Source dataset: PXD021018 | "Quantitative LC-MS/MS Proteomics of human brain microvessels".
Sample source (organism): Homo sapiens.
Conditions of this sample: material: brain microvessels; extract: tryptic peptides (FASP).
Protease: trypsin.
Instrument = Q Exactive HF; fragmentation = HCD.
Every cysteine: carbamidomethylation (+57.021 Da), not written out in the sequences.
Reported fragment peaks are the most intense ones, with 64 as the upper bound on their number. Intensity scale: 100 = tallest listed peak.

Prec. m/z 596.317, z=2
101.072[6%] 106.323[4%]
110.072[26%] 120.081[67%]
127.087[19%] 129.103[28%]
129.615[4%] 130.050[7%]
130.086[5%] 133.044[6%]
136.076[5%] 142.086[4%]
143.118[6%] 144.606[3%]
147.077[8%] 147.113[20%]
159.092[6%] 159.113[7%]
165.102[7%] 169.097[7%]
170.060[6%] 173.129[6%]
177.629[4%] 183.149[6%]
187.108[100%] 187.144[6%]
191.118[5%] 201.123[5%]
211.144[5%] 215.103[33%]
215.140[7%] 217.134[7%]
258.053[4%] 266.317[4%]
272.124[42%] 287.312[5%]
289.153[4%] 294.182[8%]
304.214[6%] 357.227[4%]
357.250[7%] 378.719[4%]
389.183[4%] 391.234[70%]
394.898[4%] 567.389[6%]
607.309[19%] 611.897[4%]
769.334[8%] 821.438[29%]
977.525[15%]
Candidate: DVGVTITDPFK (0.99)
Mods: none
Theoretical neutral mass: 1190.6183 Da
Matched intensity: 67%
Bond coverage: 7 of 10
Protein's organism: Homo sapiens
Precursor neutral mass: 1190.619 Da
Residues whose order the peaks leave open: D1-V2, T5-I6, T7-D8
Ions assigned:
101.072[6%] [unassigned] 106.323[4%] [unassigned]
110.072[26%] [unassigned] 120.081[67%] [imm F]
127.087[19%] [unassigned] 129.103[28%] [y1-H2O]
129.615[4%] [unassigned] 130.050[7%] [unassigned]
130.086[5%] [y1-NH3] 133.044[6%] [unassigned]
136.076[5%] [unassigned] 142.086[4%] [unassigned]
143.118[6%] [unassigned] 144.606[3%] [unassigned]
147.077[8%] [unassigned] 147.113[20%] [y1]
159.092[6%] [unassigned] 159.113[7%] [unassigned]
165.102[7%] [unassigned] 169.097[7%] [unassigned]
170.060[6%] [unassigned] 173.129[6%] [internal-VT-CO]
177.629[4%] [unassigned] 183.149[6%] [unassigned]
187.108[100%] [a2] 187.144[6%] [internal-TI-CO]
191.118[5%] [unassigned] 201.123[5%] [internal-VT]
211.144[5%] [unassigned] 215.103[33%] [b2]
215.140[7%] [internal-TI] 217.134[7%] [unassigned]
258.053[4%] [unassigned] 266.317[4%] [unassigned]
272.124[42%] [b3] 287.312[5%] [unassigned]
289.153[4%] [unassigned] 294.182[8%] [y2]
304.214[6%] [unassigned] 357.227[4%] [unassigned]
357.250[7%] [unassigned] 378.719[4%] [unassigned]
389.183[4%] [unassigned] 391.234[70%] [y3]
394.898[4%] [unassigned] 567.389[6%] [unassigned]
607.309[19%] [y5] 611.897[4%] [unassigned]
769.334[8%] [unassigned] 821.438[29%] [y7]
977.525[15%] [y9]